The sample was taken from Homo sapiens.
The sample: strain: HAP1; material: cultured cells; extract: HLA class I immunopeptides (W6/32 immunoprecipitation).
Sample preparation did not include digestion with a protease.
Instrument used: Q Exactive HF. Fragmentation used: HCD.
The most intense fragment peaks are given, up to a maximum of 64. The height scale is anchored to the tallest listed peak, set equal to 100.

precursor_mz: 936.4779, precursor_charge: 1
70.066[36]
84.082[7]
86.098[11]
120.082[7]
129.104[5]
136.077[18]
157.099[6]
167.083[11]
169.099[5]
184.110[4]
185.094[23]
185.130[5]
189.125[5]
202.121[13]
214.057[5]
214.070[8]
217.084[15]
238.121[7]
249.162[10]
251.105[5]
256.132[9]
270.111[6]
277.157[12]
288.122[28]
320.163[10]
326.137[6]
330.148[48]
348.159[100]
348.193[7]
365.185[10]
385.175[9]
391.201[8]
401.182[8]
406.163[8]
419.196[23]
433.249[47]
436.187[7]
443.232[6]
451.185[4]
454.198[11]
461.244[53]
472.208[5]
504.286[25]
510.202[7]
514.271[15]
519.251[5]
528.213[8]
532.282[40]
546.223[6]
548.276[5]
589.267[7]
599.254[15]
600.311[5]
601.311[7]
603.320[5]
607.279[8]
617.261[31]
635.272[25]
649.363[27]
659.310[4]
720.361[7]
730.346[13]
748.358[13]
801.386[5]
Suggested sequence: SEAPSYIAV
Probability correct: 99%
Not ruled out: none
Calculated mass: 935.4600 Da
Mass error: +11.3 ppm
Cleavages seen: 6 of 8
Residues whose order the peaks leave open: S1-E2, A8-V9
Explained peaks: Imm-P at 70.07, Imm-L/I at 86.10, Imm-Y at 136.08, y2 at 189.13, b2 at 217.08, internal-APS-H2O at 238.12, internal-APS at 256.13, b3 at 288.12, internal-PSY-H2O at 330.15, internal-PSY at 348.16, internal-YIA at 348.19, b4 at 385.18, internal-APSY at 419.20, b5-H2O at 454.20, internal-PSYI at 461.24, b5 at 472.21, internal-PSYIA at 532.28, a6 at 607.28, b6-H2O at 617.26, b6 at 635.27, y6 at 649.36, a7 at 720.36, b7-H2O at 730.35, b7 at 748.36, b8-H2O at 801.39